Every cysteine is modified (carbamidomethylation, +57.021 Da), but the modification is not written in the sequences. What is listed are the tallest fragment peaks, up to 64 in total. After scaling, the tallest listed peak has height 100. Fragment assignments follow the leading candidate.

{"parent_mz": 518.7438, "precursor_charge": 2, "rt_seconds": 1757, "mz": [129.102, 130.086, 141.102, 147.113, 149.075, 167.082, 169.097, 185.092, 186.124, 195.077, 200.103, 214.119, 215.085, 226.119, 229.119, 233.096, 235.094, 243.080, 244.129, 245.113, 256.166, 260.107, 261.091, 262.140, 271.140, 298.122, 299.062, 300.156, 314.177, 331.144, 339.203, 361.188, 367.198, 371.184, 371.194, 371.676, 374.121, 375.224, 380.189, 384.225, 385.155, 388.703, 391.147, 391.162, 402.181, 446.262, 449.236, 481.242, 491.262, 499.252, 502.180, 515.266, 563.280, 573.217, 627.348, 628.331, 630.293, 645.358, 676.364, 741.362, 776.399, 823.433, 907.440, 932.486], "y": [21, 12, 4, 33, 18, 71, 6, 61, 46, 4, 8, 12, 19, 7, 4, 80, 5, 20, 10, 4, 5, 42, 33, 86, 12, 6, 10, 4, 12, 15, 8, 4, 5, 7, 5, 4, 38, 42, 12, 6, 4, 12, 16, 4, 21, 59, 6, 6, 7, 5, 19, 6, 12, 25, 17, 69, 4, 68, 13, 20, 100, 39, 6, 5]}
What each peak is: 129.102 y1-H2O+, 130.086 y1-NH3+, 147.113 y1+, 200.103 internal QA, 229.119 internal ID, 233.096 a2+, 243.080 b2-H2O+, 244.129 y2-H2O+, 245.113 y2-NH3+, 256.166 internal AAI, 260.107 internal MQ, 261.091 b2+, 262.140 y2+, 271.140 internal QAA, 300.156 internal AID, 314.177 y6-H2O++, 331.144 internal MQA, 371.194 internal AAID, 374.121 b3-H2O+, 375.224 y3+, 380.189 y7-NH3++, 384.225 internal QAAI, 388.703 y7++, 391.147 internal MMQ, 402.181 internal MQAA, 446.262 y4+, 502.180 b4-H2O+, 573.217 b5-H2O+, 627.348 y6-H2O+, 628.331 y6-NH3+, 645.358 y6+, 776.399 y7+, 907.440 y8+
Assignment: EMMQAAIDK - high
Modified residues: none | Cleavages seen: 7 of 8 | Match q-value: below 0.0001 | From protein: Argininosuccinate synthase (argG, A0AA86ANM8) | Location: 328-336 | Order taken from the database: Q4-A5
Further peaks fit a co-eluting peptide: NVFLNGGTSK, 2+, precursor 518.78. Ions: 214.119 b2+, 361.188 b3+, 449.236 y5+, 563.280 y6+, 676.364 y7+, 823.433 y8+

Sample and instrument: The study's record names Sulfurospirillum multivorans and Sulfurospirillum cavolei NBRC 109482. The enzyme used for digestion was trypsin. Fragment spectra were generated by HCD and measured on Orbitrap Fusion.